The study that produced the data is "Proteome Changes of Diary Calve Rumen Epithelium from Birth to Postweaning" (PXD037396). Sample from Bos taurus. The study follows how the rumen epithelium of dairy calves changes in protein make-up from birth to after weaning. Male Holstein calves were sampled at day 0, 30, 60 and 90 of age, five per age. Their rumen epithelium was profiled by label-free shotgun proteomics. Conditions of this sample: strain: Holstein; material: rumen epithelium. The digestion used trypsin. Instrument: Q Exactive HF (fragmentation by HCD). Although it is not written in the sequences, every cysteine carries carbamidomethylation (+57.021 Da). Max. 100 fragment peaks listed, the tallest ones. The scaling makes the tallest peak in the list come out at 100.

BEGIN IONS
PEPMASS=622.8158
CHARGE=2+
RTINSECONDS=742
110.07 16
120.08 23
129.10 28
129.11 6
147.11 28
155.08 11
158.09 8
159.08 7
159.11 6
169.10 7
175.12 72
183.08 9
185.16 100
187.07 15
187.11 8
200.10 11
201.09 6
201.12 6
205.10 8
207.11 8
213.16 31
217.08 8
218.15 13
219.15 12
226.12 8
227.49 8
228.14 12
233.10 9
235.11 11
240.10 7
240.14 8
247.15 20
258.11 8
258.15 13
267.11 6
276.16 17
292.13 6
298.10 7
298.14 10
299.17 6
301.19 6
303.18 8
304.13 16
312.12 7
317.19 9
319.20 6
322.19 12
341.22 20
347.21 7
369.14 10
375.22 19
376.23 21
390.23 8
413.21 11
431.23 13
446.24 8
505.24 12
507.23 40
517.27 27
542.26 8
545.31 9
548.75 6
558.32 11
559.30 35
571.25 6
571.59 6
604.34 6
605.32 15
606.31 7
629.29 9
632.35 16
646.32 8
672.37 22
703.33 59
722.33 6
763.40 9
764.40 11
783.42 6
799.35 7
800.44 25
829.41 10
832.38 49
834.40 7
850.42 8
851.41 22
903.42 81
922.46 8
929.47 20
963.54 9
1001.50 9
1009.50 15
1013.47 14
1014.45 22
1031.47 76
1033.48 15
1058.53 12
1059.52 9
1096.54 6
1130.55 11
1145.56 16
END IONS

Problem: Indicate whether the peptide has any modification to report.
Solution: No modifications to list.

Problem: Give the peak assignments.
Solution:
  175.12 y1+
  303.18 y2+
  431.23 y3+
  559.30 y4+
  672.37 y5+
  800.44 y6+
  929.47 y7+
  1058.53 y8+
  1145.56 y9+
  187.11 b2+
  158.09 y1-NH3+
  542.26 y4-NH3+
  783.42 y6-NH3+
  169.10 b2-H2O+
  298.14 b3-H2O+
  159.11 a2+
  129.11 imm(R)

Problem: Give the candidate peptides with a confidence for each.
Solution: VSEEQLQQQR
Probability correct: 0.99
Likely interfering peptide: IVQAEGEAEAAR (2+, m/z 622.32): b2+ 213.16, y3+ 317.19, b3+ 341.22, y4+ 446.24, y5+ 517.27, y6+ 646.32, y7+ 703.33, y8+ 832.38, y9+ 903.42, y10+ 1031.47, y11+ 1130.55